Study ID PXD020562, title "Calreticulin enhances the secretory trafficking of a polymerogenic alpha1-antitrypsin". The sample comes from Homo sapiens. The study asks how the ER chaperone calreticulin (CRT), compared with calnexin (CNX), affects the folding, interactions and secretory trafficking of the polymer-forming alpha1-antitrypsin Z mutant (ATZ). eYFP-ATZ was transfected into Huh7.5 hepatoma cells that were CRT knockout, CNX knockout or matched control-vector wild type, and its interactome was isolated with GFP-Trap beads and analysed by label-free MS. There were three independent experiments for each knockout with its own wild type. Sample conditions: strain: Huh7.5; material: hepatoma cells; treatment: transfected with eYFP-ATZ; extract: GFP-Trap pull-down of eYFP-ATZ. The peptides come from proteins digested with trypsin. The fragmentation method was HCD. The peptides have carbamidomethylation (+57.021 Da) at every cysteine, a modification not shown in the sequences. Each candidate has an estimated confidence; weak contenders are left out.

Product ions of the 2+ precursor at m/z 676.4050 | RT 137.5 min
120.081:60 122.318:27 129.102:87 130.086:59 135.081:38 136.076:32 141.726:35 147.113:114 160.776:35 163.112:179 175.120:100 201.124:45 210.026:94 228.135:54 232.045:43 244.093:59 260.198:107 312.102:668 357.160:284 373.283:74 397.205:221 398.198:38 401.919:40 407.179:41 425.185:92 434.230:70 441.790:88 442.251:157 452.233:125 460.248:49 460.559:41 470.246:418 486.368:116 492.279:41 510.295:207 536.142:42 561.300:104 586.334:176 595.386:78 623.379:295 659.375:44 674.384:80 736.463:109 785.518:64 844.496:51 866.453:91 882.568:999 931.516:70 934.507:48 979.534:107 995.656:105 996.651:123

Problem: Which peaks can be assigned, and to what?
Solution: 147.113 [y1], 260.198 [y2], 373.283 [y3], 486.368 [y4], 785.518 [y7], 882.568 [y8], 441.790 [y8^2], 995.656 [y9], 357.160 [b2], 470.246 [b3], 866.453 [b7], 979.534 [b8], 129.102 [y1-H2O], 130.086 [y1-NH3], 452.233 [b3-H2O], 442.251 [a3], 510.295 [PALDL internal], 623.379 [PALDLL internal], 996.651 [y9 M+1]

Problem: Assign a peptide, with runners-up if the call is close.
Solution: CK[Crotonyl]IPALDLLIK
Est. probability: 90%

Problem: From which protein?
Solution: DNA-dependent protein kinase catalytic subunit (PRKDC, P78527), residues 123 to 133.

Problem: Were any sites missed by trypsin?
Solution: It has none.